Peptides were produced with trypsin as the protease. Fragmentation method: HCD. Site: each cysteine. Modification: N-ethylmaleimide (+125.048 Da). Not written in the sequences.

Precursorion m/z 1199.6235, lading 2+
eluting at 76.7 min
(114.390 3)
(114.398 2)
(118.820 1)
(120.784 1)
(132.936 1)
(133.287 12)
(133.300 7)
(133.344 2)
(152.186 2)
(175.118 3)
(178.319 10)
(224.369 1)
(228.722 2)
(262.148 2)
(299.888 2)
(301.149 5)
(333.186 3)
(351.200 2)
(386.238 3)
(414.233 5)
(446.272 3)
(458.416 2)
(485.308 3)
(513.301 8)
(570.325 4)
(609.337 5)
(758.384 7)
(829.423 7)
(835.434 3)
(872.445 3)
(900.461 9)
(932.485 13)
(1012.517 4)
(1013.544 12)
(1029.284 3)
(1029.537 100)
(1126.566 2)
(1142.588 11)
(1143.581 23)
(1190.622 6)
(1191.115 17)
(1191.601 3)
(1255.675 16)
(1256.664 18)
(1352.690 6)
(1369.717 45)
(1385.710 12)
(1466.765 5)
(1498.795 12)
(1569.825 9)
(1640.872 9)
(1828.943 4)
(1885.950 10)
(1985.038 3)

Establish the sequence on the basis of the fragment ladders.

Given a precursor m/z of 1199.6235 and a charge of 2+, the neutral mass equals 2397.232 Da.

y ions read from the C-terminal end; the starting point is water plus a proton (19.018):
y1 175.118: +156.100 = R
y2 262.148: +87.030 = S
y3 333.186: +71.038 = A
y4 446.272: +113.086 = L/I
y5 609.337: +163.065 = Y
y7 835.434: +226.097 = a gap that could be E + P
y8 932.485: +97.051 = P
y9 1029.537: +97.052 = P
y10 1143.581: +114.044 = N
y11 1256.664: +113.083 = L/I
y12 1385.710: +129.046 = E
y13 1498.795: +113.085 = L/I
y14 1569.825: +71.030 = A
y15 1640.872: +71.047 = A
y17 1828.943: +188.071 = a gap that could be G + M, or S + T
y18 1885.950: +57.007 = G
y19 1985.038: +99.088 = V
From the end of the y ladder to the whole peptide (MH+): 413.20 = residues not identified by this step

b ions read from the N-terminal end; the starting point is a proton (1.007):
b ion 301.149: +300.142 = a gap that could be H + Y, or N + W
b ion 414.233: +113.084 = L/I
b ion 513.301: +99.068 = V
b ion 570.325: +57.024 = G
b ion 758.384: +188.059 = a gap that could be G + M
b ion 829.423: +71.039 = A
b ion 900.461: +71.038 = A
b ion 1013.544: +113.083 = L/I
b ion 1142.588: +129.044 = E
b ion 1255.675: +113.087 = L/I
b ion 1369.717: +114.042 = N
b ion 1466.765: +97.048 = P

Putting the steps together: (300.142 Da)LVG(188.059 Da)AALELNPP(226.097 Da)YLASR. This is not a full sequence. L stands for leucine or isoleucine, which have the same mass.

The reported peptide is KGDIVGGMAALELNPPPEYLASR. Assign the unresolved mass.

- KGD: calculated 300.143, observed 300.142
- GM: calculated 188.062, observed 188.059
- PE: calculated 226.095, observed 226.097
The peptide's calculated mass is 2397.236 Da.

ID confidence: near certain, 99%
Fragment annotation: {"y1": 175.118, "y2": 262.148, "b3": 301.149, "y3": 333.186, "a4": 386.238, "b4": 414.233, "y4": 446.272, "a5": 485.308, "b5": 513.301, "b6": 570.325, "y5": 609.337, "b8": 758.384, "b9": 829.423, "y7": 835.434, "b10": 900.461, "y8": 932.485, "y9-NH3": 1012.517, "b11": 1013.544, "y9": 1029.537, "y10-NH3": 1126.566, "b12": 1142.588, "y10": 1143.581, "precursor-H2O(2+)": 1190.622, "precursor-NH3(2+)": 1191.115, "b13": 1255.675, "y11": 1256.664, "b14-NH3": 1352.690, "b14": 1369.717, "y12": 1385.710, "b15": 1466.765, "y13": 1498.795, "y14": 1569.825, "y15": 1640.872, "y17": 1828.943, "y18": 1885.950, "y19": 1985.038}